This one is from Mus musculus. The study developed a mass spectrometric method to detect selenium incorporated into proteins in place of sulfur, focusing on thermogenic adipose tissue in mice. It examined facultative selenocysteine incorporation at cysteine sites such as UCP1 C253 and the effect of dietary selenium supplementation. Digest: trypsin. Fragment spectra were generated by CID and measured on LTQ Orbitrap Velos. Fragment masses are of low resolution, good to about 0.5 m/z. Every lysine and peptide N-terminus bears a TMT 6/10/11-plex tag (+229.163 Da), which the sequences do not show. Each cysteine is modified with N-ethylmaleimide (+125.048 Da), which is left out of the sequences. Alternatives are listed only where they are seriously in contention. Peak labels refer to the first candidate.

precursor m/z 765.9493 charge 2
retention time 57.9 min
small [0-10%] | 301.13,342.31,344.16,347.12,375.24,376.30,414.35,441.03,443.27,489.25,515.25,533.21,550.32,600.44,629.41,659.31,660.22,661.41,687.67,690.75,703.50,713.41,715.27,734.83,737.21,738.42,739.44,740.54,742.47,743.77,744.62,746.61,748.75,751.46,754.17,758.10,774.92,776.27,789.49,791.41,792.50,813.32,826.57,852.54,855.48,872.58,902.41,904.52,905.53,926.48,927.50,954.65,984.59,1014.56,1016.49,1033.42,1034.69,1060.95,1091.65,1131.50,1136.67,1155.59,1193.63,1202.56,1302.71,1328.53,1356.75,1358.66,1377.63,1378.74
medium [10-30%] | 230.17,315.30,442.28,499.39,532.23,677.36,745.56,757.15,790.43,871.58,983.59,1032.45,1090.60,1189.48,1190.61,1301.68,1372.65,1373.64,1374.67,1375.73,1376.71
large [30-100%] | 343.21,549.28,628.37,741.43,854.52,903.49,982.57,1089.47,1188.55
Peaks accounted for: 315.30 [a1], 343.21 [b1], 414.35 [a2], 442.28 [b2], 443.27 [b2 isotope], 499.39 [b3], 532.23 [y5-NH3], 533.21 [y5-NH3 isotope], 549.28 [y5], 550.32 [y5 isotope], 600.44 [a4], 628.37 [b4], 629.41 [b4 isotope], 659.31 [y6-H2O], 660.22 [y6-NH3], 661.41 [y6-NH3 isotope], 677.36 [y6], 713.41 [a5], 741.43 [b5], 742.47 [b5 isotope], 757.15 [p-H2O++], 790.43 [y7], 791.41 [y7 isotope], 826.57 [a6], 854.52 [b6], 855.48 [b6 isotope], 903.49 [y8], 904.52 [y8 isotope], 982.57 [b7], 983.59 [b7 isotope], 1014.56 [y9-H2O], 1032.45 [y9], 1033.42 [y9 isotope], 1089.47 [y10], 1090.60 [y10 isotope], 1136.67 [b9], 1188.55 [y11], 1189.48 [y11 isotope], 1193.63 [b10], 1356.75 [b11]
Sequences that fit:
- IVGELLQPGGYR (confident, 99%)
Mods: only the fixed ones | Chemical formula: C67[13C]4H116N17[15N]O19 | Error: +4.7 ppm | Matched intensity: 69% | Bonds covered: 10 of 11 | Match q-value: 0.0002 | Precursor neutral mass: 1529.884 Da